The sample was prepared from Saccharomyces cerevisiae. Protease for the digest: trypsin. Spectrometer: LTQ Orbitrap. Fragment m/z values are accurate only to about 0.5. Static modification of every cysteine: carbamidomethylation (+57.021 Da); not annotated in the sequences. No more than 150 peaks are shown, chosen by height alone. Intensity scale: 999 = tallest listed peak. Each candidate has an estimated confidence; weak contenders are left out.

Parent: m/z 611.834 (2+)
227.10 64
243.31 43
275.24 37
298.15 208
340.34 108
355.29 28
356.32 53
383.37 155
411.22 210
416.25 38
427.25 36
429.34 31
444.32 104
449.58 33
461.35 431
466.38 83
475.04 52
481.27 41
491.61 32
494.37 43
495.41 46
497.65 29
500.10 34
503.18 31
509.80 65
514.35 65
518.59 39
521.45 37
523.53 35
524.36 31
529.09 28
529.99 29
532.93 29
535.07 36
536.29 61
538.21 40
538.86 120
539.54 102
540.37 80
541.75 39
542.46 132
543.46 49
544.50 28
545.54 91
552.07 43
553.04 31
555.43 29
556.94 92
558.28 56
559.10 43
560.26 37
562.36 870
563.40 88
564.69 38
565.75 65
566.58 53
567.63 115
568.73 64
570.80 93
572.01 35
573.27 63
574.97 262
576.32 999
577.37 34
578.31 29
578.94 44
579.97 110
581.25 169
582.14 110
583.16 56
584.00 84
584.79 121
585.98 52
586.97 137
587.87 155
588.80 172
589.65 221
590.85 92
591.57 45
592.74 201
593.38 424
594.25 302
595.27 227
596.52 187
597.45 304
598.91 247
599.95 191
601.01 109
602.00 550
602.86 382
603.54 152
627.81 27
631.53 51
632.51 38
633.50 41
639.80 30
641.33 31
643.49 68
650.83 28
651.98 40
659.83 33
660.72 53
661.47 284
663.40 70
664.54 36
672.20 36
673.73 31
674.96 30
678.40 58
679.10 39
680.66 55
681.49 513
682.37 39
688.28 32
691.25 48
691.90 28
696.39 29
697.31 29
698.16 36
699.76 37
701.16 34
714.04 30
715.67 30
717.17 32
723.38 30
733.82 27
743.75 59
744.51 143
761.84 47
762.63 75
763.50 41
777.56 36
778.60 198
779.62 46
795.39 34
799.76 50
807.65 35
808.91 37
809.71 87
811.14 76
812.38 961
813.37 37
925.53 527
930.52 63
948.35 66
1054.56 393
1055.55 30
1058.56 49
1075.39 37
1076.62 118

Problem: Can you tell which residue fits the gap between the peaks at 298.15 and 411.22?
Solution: The gap amounts to 113.07; the matching residue is leucine or isoleucine (L/I) at residue mass 113.08.

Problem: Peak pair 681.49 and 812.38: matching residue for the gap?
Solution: Difference 130.89, in line with methionine (M) (residue mass 131.04).

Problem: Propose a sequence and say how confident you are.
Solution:
1. APEIMLTWQK(+6.02) [strong, 95%]

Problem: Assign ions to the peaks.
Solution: 298.15 [b3], 411.22 [b4], 576.32 [y9²⁺], 663.40 [y5-H2O], 664.54 [y5-H2O isotope], 681.49 [y5], 682.37 [y5 isotope], 795.39 [y6-NH3], 812.38 [y6], 813.37 [y6 isotope], 925.53 [y7], 1054.56 [y8], 1055.55 [y8 isotope]

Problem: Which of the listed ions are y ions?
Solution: y5, y6, y7, y8 and y9.

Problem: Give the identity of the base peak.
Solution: It is y9²⁺ at m/z 576.32: the last 9 residues (PEIMLTWQK), charge 2+.

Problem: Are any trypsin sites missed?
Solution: No missed sites.

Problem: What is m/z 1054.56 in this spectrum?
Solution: Peak at m/z 1054.56, assigned y8: the last 8 residues (EIMLTWQK), charge 1+.